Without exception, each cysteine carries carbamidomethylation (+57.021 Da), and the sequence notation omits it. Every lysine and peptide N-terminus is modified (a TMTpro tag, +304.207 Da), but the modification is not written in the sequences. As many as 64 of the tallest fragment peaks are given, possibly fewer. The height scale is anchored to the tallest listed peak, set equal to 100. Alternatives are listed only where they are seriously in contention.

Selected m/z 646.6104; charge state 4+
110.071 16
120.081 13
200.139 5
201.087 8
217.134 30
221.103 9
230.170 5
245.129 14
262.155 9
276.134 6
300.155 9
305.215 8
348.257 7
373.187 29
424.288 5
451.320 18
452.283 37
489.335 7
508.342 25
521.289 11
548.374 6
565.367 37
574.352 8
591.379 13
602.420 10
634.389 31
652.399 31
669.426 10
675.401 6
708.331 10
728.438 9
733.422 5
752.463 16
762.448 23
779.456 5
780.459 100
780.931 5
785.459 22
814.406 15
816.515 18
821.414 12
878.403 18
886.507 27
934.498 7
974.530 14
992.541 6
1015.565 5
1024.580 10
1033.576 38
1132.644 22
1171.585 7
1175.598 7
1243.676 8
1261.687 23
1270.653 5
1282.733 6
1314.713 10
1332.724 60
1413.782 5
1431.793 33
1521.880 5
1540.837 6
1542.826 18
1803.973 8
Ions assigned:
ion	m/z
Imm-H	110.071
Imm-F	120.081
AE internal	201.087
PF-CO internal	217.134
PF internal	245.129
FQ internal	276.134
VAE internal	300.155
cleaved tag	305.215
QPF internal	373.187
a1	424.288
y1	451.320
b1	452.283
y2	508.342
b2	565.367
b3-H2O	634.389
b3	652.399
a4	752.463
b4-H2O	762.448
b4	780.459
y7-H2O	1015.565
b6	1024.580
y7	1033.576
y8	1132.644
y9-H2O	1243.676
y9	1261.687
y10-H2O	1314.713
y10	1332.724
y11-H2O	1413.782
y11	1431.793
y12-NH3	1542.826
y14	1803.973
Likeliest peptide: FLSQPFQVAEVVTGHMGK
Certainty: 0.75
Next best: n/a
Observed mass: 2582.412 Da

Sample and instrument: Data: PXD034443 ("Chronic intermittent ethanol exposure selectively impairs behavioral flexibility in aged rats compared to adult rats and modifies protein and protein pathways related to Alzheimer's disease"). The sample was prepared from Rattus norvegicus. Experimental condition: material: hippocampus; time: aged (70 weeks old at start); tmt mix: ethanol gavage and water gavage rats; fraction: 1. Proteolysis: trypsin. Which instrument? Q Exactive HF.